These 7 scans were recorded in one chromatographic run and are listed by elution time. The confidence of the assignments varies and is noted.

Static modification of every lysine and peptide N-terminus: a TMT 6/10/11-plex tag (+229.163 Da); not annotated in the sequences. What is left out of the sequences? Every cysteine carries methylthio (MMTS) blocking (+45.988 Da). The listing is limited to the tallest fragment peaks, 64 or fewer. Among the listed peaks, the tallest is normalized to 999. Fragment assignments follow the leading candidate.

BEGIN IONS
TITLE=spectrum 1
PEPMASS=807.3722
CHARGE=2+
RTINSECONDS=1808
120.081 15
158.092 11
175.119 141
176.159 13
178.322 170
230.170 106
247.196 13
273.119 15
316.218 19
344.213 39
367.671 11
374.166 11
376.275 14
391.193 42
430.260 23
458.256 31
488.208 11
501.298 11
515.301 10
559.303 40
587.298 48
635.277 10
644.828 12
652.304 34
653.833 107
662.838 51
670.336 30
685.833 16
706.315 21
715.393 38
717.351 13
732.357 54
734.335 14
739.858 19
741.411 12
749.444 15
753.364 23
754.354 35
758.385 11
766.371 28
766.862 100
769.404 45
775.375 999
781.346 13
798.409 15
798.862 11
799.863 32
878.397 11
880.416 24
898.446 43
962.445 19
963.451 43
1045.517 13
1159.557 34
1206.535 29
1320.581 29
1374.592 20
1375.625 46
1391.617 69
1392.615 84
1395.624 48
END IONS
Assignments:
175.12: y1 +R
391.19: y3 +TD
652.30: y5 +FN
781.35: y6 +Q[+0.9840]
880.42: y7 +V
344.21: b1 +N
458.26: b2 +N
587.30: b3 +E
734.34: b4 +M[+15.9949]
962.45: b6 +VQ[+0.9840]
158.09: y1-NH3
273.12: y2-NH3
374.17: y3-NH3
488.21: y4-NH3
635.28: y5-NH3
963.45: y8-CH4SO
670.34: b4-CH4SO
769.40: b5-CH4SO
898.45: b6-CH4SO
1045.52: b7-CH4SO
1159.56: b8-CH4SO
1206.54: b8-NH3
1375.63: b10-CH4SO
316.22: a1
430.26: a2
559.30: a3
775.38: prec-CH4SO++
798.86: prec-NH3++
120.08: imm. F
230.17: tag ion
Matches:
  NNEM[+15.9949]VQ[+0.9840]FNTDR (prob. 0.99)
Chemical formula: C63[13C]4H105N18[15N]O25S
Matched intensity: 64%
Taxon: Mus musculus

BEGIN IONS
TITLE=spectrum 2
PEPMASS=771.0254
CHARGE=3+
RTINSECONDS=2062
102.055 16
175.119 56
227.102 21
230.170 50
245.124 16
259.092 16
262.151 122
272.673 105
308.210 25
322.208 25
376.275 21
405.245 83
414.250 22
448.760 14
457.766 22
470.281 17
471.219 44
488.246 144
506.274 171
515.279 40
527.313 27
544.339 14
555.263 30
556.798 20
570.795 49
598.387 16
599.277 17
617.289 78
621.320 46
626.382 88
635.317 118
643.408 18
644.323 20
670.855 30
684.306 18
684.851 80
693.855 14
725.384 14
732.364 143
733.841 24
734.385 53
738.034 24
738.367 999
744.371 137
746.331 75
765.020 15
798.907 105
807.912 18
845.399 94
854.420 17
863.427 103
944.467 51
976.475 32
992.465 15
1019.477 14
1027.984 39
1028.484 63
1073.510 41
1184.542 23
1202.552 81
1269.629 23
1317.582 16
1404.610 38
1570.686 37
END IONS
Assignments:
175.12: y1 +R
262.15: y2 +S
544.34: b3 +ASR
272.67: b3++
643.41: b4 +V
322.21: b4++
555.26: b8++
684.31: b10++ +EE
733.84: b11++ +V
245.12: y2-NH3
599.28: y5-NH3
1184.54: y10-NH3
527.31: b3-NH3
626.38: b4-NH3
405.25: b6-H3PO4++
976.48: b7-H2O
448.76: b7-H3PO4++
506.27: b8-H3PO4++
570.80: b9-H3PO4++
1269.63: b10-H3PO4
635.32: b10-H3PO4++
684.85: b11-H3PO4++
734.39: b12-H3PO4++
798.91: b13-H3PO4++
863.43: b14-H3PO4++
738.03: prec-H3PO4+++
765.02: prec-NH3+++
102.06: imm. E
230.17: tag ion
738.37: prec-H3PO4+++ 13C
Matches:
  ASRVPS[+79.9663]SDEEVVEEPQSR via the M+1 peak (prob. 0.55)
  ASRVPSS[+79.9663]DEEVVEEPQSR via the M+1 peak (prob. 0.25)

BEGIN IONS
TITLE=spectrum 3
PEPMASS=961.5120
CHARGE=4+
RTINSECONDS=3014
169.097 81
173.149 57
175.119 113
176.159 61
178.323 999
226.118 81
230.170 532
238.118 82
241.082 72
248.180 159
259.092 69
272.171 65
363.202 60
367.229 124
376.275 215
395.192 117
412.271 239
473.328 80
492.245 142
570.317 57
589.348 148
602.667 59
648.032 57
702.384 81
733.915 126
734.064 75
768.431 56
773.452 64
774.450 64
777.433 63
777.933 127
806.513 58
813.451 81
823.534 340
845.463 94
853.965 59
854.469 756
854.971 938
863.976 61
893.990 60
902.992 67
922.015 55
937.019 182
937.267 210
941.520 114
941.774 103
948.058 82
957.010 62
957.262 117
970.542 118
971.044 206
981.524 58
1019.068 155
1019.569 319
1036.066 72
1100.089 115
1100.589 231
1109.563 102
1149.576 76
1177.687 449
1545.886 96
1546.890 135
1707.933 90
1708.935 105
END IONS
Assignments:
175.12: y1 +R
272.17: y2 +P
823.53: y5 +PPK
412.27: y5++
1177.69: y8 +PQE
589.35: y8++
1545.89: y12
773.45: y12++
922.02: y15++ +PAE
970.54: y16++ +P
1019.07: y17++ +P
367.23: b1 +H
1109.56: b7
733.92: b8++ +K
777.43: b9++ +S
806.51: y5-NH3
768.43: b9-H2O++
1707.93: b11-H3PO4
854.47: b11-H3PO4++
902.99: b12-H3PO4++
1100.09: b16-H3PO4++
957.01: prec-NH3++++
363.20: internal PPPA
395.19: internal PPAE
492.25: internal PPPAE
230.17: tag ion
777.93: b9++ 13C
854.97: b11-H3PO4++ 13C
957.26: prec-NH3++++ 13C
971.04: y16++ 13C
1019.57: y17++ 13C
1100.59: b16-H3PO4++ 13C
1546.89: y12 13C
1708.94: b11-H3PO4 13C
Matches:
  HLEELEEKSAT[+79.9663]PPPAEPASLPQEPPKPR via the M+1 peak (prob. 0.85)
Chemical formula: C160[13C]12H277N39[15N]3O54P
Matched intensity: 64%
Taxon: Mus musculus

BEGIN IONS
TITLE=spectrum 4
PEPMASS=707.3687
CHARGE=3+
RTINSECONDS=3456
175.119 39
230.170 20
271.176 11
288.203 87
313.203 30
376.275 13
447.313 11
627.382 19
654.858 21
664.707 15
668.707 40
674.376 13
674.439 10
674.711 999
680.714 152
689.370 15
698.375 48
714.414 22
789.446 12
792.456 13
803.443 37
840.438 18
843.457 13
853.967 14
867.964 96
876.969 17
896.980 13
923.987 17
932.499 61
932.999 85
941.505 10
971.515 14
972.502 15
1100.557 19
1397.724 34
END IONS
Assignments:
175.12: y1 +R
288.20: y2 +L
627.38: y5 +PLE
714.41: y6 +S
843.46: y7 +Q[+0.9840]
972.50: y8 +E
1100.56: y9 +Q
271.18: y2-NH3
840.44: y15-H3PO4++
313.20: b4-H2O++
654.86: b10-H3PO4++
698.38: b11-H3PO4++
803.44: b13-H3PO4++
867.96: b14-H3PO4++
674.71: prec-H3PO4+++
230.17: tag ion
Matches:
  LGSRPS[+79.9663]IQEQ[+0.9840]SPLELR (prob. 0.80)

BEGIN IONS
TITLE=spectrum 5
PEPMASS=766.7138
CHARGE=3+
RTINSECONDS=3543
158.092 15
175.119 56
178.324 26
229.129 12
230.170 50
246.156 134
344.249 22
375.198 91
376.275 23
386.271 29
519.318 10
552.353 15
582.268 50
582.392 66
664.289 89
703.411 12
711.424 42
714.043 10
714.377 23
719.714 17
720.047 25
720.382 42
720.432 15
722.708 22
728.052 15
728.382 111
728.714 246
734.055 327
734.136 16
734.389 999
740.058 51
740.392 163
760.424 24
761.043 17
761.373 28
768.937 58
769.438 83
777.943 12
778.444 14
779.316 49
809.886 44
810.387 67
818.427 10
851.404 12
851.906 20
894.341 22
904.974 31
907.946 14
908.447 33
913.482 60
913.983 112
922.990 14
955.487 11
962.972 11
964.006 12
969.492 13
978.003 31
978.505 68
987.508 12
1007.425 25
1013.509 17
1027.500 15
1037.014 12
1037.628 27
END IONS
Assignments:
175.12: y1 +R
246.16: y2 +A
375.20: y3 +Q[+0.9840]
386.27: b1 +R
720.43: b11++
777.94: b12++ +D
158.09: y1-NH3
229.13: y2-NH3
851.40: y16-H3PO4++
907.95: y17-H3PO4++
582.39: b3-H2O
1037.63: b8-H2O
519.32: b8-H2O++
711.42: b11-H2O++
768.94: b12-H2O++
913.48: b15-H3PO4++
978.00: b16-H3PO4++
734.06: prec-H3PO4+++
761.04: prec-NH3+++
230.17: tag ion
761.37: prec-NH3+++ 13C
769.44: b12-H2O++ 13C
778.44: b12++ 13C
851.91: y16-H3PO4++ 13C
913.98: b15-H3PO4++ 13C
978.51: b16-H3PO4++ 13C
Matches:
  RLTGGLLDRLDDS[+79.9663]SDQ[+0.9840]AR (prob. 0.80)

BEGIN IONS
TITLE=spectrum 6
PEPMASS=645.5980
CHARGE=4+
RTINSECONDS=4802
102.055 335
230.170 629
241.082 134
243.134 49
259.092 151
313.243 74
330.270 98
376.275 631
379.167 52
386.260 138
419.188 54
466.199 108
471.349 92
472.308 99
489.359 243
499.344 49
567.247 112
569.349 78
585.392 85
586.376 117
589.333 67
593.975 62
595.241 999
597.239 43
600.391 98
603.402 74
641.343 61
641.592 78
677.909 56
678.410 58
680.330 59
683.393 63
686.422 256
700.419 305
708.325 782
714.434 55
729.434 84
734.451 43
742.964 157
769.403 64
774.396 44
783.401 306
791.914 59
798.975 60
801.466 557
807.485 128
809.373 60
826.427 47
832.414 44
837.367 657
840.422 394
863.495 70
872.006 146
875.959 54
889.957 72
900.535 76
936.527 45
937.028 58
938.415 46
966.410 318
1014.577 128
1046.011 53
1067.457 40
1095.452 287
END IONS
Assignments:
376.28: y1 +K
489.36: y2 +L
603.40: y3 +N
700.42: y4 +N[-17.0265]
801.47: y5 +T
900.54: y6 +V
1014.58: y7 +N
686.42: y8++ +K
742.96: y9++ +L
807.49: y10++ +E
872.01: y11++ +E
936.53: y12++ +E
379.17: b1 +C
466.20: b2 +S
595.24: b3 +E
708.33: b4 +L
837.37: b5 +E
966.41: b6 +E
1095.45: b7 +E
783.40: b9++ +LK
840.42: b10++ +N
889.96: b11++ +V
1046.01: b14++ +TN[-17.0265]N
471.35: y2-H2O
585.39: y3-H2O
586.38: y3-NH3
683.39: y4-NH3
677.91: y8-NH3++
734.45: y9-NH3++
798.98: y10-NH3++
863.50: y11-NH3++
774.40: b9-H2O++
567.25: a3
680.33: a4
809.37: a5
938.42: a6
1067.46: a7
641.34: prec-NH3++++
241.08: internal EE-H2O
243.13: internal EL
259.09: internal EE
472.31: internal KN
600.39: internal ELK
714.43: internal ELKN
729.43: internal EELK
102.06: imm. E
230.17: tag ion
641.59: prec-NH3++++ 13C
678.41: y8-NH3++ 13C
937.03: y12++ 13C
Matches:
  CSELEEELKNVTN[-17.0265]NLK (prob. 0.45)
  CSELEEELKNVTNN[-17.0265]LK (prob. 0.25)

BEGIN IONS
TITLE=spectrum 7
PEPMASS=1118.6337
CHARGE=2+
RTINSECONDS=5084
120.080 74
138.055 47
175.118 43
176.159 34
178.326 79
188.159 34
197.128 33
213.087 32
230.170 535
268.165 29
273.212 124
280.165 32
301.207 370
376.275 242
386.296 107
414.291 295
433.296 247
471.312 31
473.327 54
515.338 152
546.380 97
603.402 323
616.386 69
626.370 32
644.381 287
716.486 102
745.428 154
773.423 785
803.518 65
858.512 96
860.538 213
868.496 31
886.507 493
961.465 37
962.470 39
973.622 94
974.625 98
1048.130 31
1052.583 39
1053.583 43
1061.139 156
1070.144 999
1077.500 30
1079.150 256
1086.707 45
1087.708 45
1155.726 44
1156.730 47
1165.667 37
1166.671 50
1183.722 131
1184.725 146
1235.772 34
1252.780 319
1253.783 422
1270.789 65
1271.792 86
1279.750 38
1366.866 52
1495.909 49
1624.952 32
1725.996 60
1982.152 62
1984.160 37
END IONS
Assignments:
376.28: y1 +K
433.30: y2 +G
546.38: y3 +L
603.40: y4 +G
716.49: y5 +I
803.52: y6 +S
860.54: y7 +G
973.62: y8 +L
1086.71: y9 +L
301.21: b1 +A
414.29: b2 +I
515.34: b3 +T
1155.73: y10-H3PO4
1252.78: y11-H3PO4
626.37: b4-NH3
868.50: b6-NH3
273.21: a1
386.30: a2
230.17: tag ion
974.63: y8 13C
1087.71: y9 13C
1156.73: y10-H3PO4 13C
1253.78: y11-H3PO4 13C
Matches:
  AITQELPS[+79.9663]LLGSIGLGK via the M+1 peak (prob. 0.85)
  AIT[+79.9663]Q[+0.9840]ELPSLLGSIGLGK (prob. 0.15)
Chemical formula: C92[13C]8H174N21[15N]2O31P
Matched intensity: 45%
Taxon: Mus musculus

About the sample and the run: The biological source of the sample is Mus musculus. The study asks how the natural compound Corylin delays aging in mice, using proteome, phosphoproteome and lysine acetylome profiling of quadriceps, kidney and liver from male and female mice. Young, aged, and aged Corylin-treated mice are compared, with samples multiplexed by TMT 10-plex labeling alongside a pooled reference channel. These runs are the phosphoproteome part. Sample details: strain: C57BL/6J; material: quadriceps muscle; extract: TiO2 phosphopeptide enrichment (acetyl-lysine flow-through); sex: female; mixed groups: young, aged, aged + Corylin, pooled reference. The digest was prepared with trypsin. MS used: Orbitrap Fusion Lumos.